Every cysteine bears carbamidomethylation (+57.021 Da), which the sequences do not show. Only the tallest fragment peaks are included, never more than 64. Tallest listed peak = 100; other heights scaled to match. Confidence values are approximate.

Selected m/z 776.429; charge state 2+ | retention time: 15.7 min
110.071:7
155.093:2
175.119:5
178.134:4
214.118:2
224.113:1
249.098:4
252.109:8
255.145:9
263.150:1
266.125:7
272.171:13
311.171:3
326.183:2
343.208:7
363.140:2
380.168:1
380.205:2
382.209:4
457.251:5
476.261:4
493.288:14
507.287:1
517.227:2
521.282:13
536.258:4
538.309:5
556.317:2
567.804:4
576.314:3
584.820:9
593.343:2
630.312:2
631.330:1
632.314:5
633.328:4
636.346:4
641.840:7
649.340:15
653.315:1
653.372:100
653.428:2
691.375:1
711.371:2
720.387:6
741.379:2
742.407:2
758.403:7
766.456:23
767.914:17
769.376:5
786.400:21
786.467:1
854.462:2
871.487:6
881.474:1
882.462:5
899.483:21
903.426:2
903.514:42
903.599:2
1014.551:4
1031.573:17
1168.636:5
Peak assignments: {"y1": 175.12, "y2": 272.17, "y3": 343.21, "y4": 457.25, "y5": 556.32, "y6": 653.37, "y7": 766.46, "y8": 903.51, "y9": 1031.57, "y10": 1168.64, "y10++": 584.82, "y11++": 641.84, "y12++": 691.38, "b5": 521.28, "b6": 649.34, "b7": 786.40, "b8": 899.48, "y2-NH3": 255.15, "y3-NH3": 326.18, "y6-NH3": 636.35, "y9-NH3": 1014.55, "y11-NH3++": 633.33, "y13-NH3++": 711.37, "b6-H2O": 631.33, "b6-NH3": 632.31, "b7-NH3": 769.38, "b8-H2O": 881.47, "b8-NH3": 882.46, "a5": 493.29, "a7": 758.40, "a8": 871.49, "parent-NH3++": 767.91, "internal VN": 214.12, "internal NH-CO": 224.11, "internal NH": 252.11, "internal HQ": 266.13, "internal PVN": 311.17, "internal NHQ": 380.17, "internal PVNA": 382.21, "internal QHIP": 476.26, "internal NHQH": 517.23, "Imm-H": 110.07}
Sequence: LGVNHQHIPVNAPR [0.99]
Modified residues: none | Formula: C68H110N24O18 | Calculated mass: 1550.8430 Da | Bonds covered: 12 of 13 | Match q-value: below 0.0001 | Source protein: Catalase (catA, Q3LSM1) | Protein positions: 344-357 | Taxon: Aliivibrio salmonicida | Measured neutral mass: 1550.843 Da | Residues whose order the peaks leave open: L1-G2

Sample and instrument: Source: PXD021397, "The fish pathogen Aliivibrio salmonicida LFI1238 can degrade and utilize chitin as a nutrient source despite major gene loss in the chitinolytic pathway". The sample is from Aliivibrio salmonicida LFI1238. Conditions of this sample: strain: LFI1238; medium: minimal medium with 1% beta-chitin as sole carbon source; time: mid-exponential phase. The protein sample was treated with trypsin for digestion. The spectra come from Q Exactive, and fragmentation was by HCD.